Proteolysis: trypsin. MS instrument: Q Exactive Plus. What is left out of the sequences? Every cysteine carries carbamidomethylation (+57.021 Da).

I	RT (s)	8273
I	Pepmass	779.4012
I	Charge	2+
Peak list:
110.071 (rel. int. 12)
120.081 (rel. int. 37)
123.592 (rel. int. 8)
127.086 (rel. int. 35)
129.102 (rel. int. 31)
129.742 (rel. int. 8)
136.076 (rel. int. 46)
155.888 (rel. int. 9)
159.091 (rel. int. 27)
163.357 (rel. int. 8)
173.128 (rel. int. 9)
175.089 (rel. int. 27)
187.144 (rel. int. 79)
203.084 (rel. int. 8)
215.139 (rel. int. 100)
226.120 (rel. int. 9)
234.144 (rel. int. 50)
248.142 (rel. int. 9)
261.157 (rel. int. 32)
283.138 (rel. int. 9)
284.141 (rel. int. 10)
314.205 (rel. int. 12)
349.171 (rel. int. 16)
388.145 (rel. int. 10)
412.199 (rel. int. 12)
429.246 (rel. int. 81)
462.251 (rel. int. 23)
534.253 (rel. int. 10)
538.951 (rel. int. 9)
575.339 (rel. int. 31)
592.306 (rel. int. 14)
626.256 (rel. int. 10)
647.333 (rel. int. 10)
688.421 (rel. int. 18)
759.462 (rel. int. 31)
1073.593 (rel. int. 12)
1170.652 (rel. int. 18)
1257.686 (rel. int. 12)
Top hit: QGDSPWQAILLDSK (confident, 99%)
Error: +2.8 ppm; Explained intensity: 33%; Residues the ladder does not order: Q1-D3, W6-Q7, S13-K14
Fragment ions: y2 at 234.14; y7 at 759.46; y1-H2O at 129.10; y5 at 575.34; W immonium at 159.09; y4 at 462.25; y10 at 1170.65; y6 at 688.42; y3 at 349.17; y9 at 1073.59; internal PWQ at 412.20; y11 at 1257.69; b4 at 388.15